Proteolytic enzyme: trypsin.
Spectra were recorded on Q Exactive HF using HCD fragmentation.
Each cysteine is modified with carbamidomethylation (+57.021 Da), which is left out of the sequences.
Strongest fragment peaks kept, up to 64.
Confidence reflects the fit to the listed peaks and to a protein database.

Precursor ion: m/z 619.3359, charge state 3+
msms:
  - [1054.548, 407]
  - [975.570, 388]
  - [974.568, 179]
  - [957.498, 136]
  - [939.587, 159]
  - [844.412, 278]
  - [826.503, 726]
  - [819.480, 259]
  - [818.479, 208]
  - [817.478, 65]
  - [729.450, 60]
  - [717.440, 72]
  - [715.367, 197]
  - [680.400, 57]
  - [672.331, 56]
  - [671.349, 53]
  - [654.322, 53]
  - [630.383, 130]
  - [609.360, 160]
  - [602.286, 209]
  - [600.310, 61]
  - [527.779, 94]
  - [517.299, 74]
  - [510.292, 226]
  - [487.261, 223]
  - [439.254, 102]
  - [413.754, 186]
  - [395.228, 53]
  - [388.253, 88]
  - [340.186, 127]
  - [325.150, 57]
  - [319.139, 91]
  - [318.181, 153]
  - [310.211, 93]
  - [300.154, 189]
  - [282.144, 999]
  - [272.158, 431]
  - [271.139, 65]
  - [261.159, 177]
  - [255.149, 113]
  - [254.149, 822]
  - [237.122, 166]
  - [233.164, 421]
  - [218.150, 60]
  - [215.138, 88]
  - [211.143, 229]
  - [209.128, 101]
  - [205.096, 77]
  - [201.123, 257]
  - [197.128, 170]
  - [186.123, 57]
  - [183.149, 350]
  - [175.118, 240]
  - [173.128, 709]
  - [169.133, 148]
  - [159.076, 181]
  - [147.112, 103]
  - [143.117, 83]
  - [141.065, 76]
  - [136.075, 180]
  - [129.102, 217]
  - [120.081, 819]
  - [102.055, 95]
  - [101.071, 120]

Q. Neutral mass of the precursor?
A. From (m/z − 1.00728) × 3 we get 1854.986 Da.

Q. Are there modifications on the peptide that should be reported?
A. No, none to report.

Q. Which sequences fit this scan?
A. TVFGNVALPLELDNTPR 0.99

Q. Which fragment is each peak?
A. immonium F (120.081); a2 (173.128); y9 (1054.548); y7 (844.412); b2 (201.123); y1 (175.118); y4 (487.261); y5 (602.286); y6 (715.367); y8 (957.498); PLE internal (340.186); immonium E (102.055); y9++ (527.779); FGN internal (319.139); GNV internal (271.139); b6-H2O (600.310); b7-NH3 (672.331); b7-H2O (671.349)